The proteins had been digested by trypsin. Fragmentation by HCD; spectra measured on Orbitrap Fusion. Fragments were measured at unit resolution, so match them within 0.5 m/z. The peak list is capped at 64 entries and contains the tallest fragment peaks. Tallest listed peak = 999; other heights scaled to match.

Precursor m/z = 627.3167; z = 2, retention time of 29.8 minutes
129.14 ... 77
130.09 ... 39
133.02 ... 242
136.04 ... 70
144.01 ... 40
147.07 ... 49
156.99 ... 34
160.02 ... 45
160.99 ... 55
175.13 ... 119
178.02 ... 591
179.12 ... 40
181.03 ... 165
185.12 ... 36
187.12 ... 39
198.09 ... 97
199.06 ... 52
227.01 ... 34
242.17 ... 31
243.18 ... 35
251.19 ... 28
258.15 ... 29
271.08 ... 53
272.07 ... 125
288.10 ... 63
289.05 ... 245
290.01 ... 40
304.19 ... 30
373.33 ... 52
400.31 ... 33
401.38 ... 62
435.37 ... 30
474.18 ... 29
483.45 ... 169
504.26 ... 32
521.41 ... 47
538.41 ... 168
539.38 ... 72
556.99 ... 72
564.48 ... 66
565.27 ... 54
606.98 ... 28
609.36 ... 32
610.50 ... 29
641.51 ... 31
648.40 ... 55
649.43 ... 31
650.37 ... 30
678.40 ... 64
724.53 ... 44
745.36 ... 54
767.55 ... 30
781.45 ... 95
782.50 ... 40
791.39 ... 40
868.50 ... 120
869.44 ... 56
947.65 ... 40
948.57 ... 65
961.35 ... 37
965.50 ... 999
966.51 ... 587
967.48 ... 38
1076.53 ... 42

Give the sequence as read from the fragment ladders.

Neutral mass 1252.619 Da (precursor m/z 627.3167, 2+).

Reading from the C-terminal end, the y series starts at water plus a proton (19.018):
y1 175.13: +156.11 = R
y2 288.10: +112.97 = L/I
y3 401.38: +113.28 = L/I
y4 538.41: +137.03 = H
y5 724.53: +186.12 = W
y6 781.45: +56.92 = G
y7 868.50: +87.05 = S
y8 965.50: +97.00 = P
From the last y ion up to MH+: 288.13 = a gap, perhaps C(+57.02) + K/Q

These singly charged ions give only part of the sequence: <288.13>PSGWHLLR. I and L are not distinguished.

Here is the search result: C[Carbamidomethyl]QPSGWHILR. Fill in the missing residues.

C[Carbamidomethyl]Q weighs 288.089, for the gap of 288.13.
Whole peptide: calculated 1252.614 Da, measured 1252.619.

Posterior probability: 0.99
Annotated peaks:
| m/z | ion |
|---|---|
| 133.02 | a(1) |
| 175.13 | y(1) |
| 272.07 | b(2)-NH3 |
| 288.10 | y(2) |
| 289.05 | b(2) |
| 401.38 | y(3) |
| 483.45 | y(8)^2+ |
| 521.41 | y(4)-NH3 |
| 538.41 | y(4) |
| 539.38 | y(4) isotope |
| 724.53 | y(5) |
| 781.45 | y(6) |
| 782.50 | y(6) isotope |
| 868.50 | y(7) |
| 869.44 | y(7) isotope |
| 947.65 | y(8)-H2O |
| 965.50 | y(8) |
| 1076.53 | y(9)-NH3 |